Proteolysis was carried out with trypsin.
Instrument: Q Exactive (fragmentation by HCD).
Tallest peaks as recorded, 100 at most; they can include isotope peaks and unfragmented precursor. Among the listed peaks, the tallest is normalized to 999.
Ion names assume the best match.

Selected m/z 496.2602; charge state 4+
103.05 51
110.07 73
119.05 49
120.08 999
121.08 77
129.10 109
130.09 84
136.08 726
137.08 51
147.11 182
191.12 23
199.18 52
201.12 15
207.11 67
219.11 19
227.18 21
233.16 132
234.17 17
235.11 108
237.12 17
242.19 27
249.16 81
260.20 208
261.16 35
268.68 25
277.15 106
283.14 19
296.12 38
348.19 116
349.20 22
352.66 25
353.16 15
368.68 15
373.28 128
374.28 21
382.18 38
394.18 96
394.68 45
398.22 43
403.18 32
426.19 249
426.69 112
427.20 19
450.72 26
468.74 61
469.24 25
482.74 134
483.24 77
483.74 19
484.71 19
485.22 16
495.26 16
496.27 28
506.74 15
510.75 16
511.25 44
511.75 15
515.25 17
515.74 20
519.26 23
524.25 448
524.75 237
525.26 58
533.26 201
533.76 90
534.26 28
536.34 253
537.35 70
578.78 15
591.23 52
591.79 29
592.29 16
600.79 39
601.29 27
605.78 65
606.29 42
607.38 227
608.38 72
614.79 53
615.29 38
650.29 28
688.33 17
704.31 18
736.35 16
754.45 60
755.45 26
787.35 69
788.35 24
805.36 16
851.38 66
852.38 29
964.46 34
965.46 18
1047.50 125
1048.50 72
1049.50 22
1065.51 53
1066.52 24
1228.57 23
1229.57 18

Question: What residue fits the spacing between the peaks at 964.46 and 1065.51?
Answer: The match is threonine (T): gap 101.05, residue mass 101.05.

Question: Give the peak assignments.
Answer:
immonium F: 120.08
immonium Y: 136.08
b9-H2O²⁺: 524.25
y4: 536.34
b7²⁺: 426.19
b9-H2O²⁺ 13C: 524.75
y5: 607.38
y2: 260.20
b9²⁺: 533.26
y1: 147.11
b8²⁺: 482.74
a2: 233.16
y3: 373.28
b9-H2O: 1047.50
int AYL: 348.19
b7²⁺ 13C: 426.69
y1-H2O: 129.10
int AY: 235.11
int YL: 277.15
b9²⁺ 13C: 533.76
y1-NH3: 130.09
int YL-CO: 249.16
immonium F 13C: 121.08
b8²⁺ 13C: 483.24
immonium H: 110.07
b9-H2O 13C: 1048.50
y5 13C: 608.38
y4 13C: 537.35
int AY-CO: 207.11
b7: 851.38
b10-H2O²⁺: 605.78
y6: 754.45
b9-H2O²⁺ 13C2: 525.26
b10²⁺: 614.79
b9: 1065.51
int LI-CO: 199.18
immonium Y 13C: 137.08
b3: 398.22
b10-H2O²⁺ 13C: 606.29
b10²⁺ 13C: 615.29
int YFA: 382.18
b2: 261.16
b8: 964.46
b7 13C: 852.38
b9²⁺ 13C2: 534.26
y2-H2O: 242.19
y6 13C: 755.45
y4²⁺: 268.68
b9 13C: 1066.52
b10: 1228.57
int FA-CO: 191.12
b9-H2O 13C2: 1049.50
int AYL 13C: 349.20
int LI: 227.18
y3 13C: 374.28
int FA: 219.11
b7²⁺ 13C2: 427.20
b8²⁺ 13C2: 483.74
b10 13C: 1229.57
b8 13C: 965.46
b11²⁺: 688.33
a2 13C: 234.17
b6: 736.35
int FAYL: 495.26
b6²⁺: 368.68

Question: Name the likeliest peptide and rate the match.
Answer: FIHNSHDLTYFAYLIK [99%]